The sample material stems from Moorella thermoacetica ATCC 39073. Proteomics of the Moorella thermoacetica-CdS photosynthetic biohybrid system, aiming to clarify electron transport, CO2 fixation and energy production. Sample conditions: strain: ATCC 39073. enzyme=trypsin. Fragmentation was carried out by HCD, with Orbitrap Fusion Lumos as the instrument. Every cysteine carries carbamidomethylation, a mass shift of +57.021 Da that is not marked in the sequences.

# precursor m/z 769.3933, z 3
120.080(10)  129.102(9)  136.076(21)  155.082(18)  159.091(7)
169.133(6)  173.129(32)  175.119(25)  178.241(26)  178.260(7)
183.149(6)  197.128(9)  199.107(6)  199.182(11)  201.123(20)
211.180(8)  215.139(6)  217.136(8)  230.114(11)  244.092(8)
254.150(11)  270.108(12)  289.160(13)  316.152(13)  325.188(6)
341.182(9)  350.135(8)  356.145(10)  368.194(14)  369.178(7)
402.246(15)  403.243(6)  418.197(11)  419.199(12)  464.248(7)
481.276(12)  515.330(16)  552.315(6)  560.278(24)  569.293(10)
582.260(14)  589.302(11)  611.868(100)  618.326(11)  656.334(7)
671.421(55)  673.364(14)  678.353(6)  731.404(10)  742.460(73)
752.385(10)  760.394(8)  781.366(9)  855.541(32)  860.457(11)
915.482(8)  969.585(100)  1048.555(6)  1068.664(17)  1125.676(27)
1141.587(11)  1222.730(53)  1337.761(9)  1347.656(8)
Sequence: ENLPVQAVAAGDPEEILGVNDR
Est. probability: 90%
Other possibilities: none in contention
Formula: C98H160N28O36
Theoretical neutral mass: 2305.1550 Da
Explained intensity: 10%
Bonds covered: 7 of 21
Observed mass: 2305.158 Da
Stretches of unproven order: E1-N2, L3-A7, V8-D12, P13-E14, E15-I16, G18-D21
What each peak is:
120.080(10)[unknown]  129.102(9)[unknown]  136.076(21)[unknown]  155.082(18)[unknown]  159.091(7)[unknown]
169.133(6)[unknown]  173.129(32)[unknown]  175.119(25)[y1]  178.241(26)[unknown]  178.260(7)[unknown]
183.149(6)[unknown]  197.128(9)[unknown]  199.107(6)[unknown]  199.182(11)[unknown]  201.123(20)[unknown]
211.180(8)[unknown]  215.139(6)[unknown]  217.136(8)[unknown]  230.114(11)[unknown]  244.092(8)[b2]
254.150(11)[unknown]  270.108(12)[unknown]  289.160(13)[unknown]  316.152(13)[unknown]  325.188(6)[unknown]
341.182(9)[unknown]  350.135(8)[unknown]  356.145(10)[unknown]  368.194(14)[unknown]  369.178(7)[unknown]
402.246(15)[unknown]  403.243(6)[unknown]  418.197(11)[unknown]  419.199(12)[unknown]  464.248(7)[unknown]
481.276(12)[unknown]  515.330(16)[unknown]  552.315(6)[unknown]  560.278(24)[y5]  569.293(10)[unknown]
582.260(14)[unknown]  589.302(11)[unknown]  611.868(100)[unknown]  618.326(11)[unknown]  656.334(7)[y6-NH3]
671.421(55)[unknown]  673.364(14)[y6]  678.353(6)[unknown]  731.404(10)[unknown]  742.460(73)[unknown]
752.385(10)[b7]  760.394(8)[unknown]  781.366(9)[unknown]  855.541(32)[unknown]  860.457(11)[unknown]
915.482(8)[y8]  969.585(100)[unknown]  1048.555(6)[unknown]  1068.664(17)[unknown]  1125.676(27)[unknown]
1141.587(11)[y10]  1222.730(53)[unknown]  1337.761(9)[unknown]  1347.656(8)[unknown]
Looks chimeric with: SLDPGVNLAGVILNR, 2+, precursor 769.44. Ions: b2 201.123, y2 289.160, b3 316.152, y3 402.246, y4 515.330, b6 569.293, y6 671.421, y7 742.460, y8 855.541, y9 969.585, y11 1125.676, y12 1222.730